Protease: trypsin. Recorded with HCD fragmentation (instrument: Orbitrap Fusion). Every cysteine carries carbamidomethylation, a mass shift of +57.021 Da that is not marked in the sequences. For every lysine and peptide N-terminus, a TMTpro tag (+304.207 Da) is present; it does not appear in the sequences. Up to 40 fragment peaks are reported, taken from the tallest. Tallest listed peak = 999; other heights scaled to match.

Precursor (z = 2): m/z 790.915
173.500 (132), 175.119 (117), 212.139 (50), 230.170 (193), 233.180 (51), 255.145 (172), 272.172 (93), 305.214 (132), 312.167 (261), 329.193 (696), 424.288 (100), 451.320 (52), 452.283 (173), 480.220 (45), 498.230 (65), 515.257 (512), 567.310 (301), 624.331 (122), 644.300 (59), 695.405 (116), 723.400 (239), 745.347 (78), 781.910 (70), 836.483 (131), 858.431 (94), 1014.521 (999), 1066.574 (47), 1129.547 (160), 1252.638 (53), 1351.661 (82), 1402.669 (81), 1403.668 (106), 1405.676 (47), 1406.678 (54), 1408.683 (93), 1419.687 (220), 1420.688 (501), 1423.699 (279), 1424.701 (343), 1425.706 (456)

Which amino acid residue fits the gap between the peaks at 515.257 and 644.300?
Delta = 129.043; match: glutamate (E) (residue mass 129.043).

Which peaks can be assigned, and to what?
175.119 = y1, 255.145 = y2-NH3, 272.172 = y2, 305.214 = intact tag, 312.167 = y3-NH3, 329.193 = y3, 424.288 = a1, 452.283 = b1, 498.230 = y5-NH3, 515.257 = y5, 567.310 = b2, 624.331 = b3, 644.300 = y6, 695.405 = a4, 723.400 = b4, 745.347 = y7, 781.910 = parent-H2O++, 836.483 = b5, 858.431 = y8, 1014.521 = y10, 1066.574 = b7, 1129.547 = y11, 1252.638 = b9

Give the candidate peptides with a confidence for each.
FDGVLTEGEGPR, probability 0.99

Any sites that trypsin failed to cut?
It has none.

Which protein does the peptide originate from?
ERO1-like protein alpha (Ero1a, Q8R4A1), residues 284 to 295.

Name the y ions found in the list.
y1, y2, y3, y5, y6, y7, y8, y10 and y11.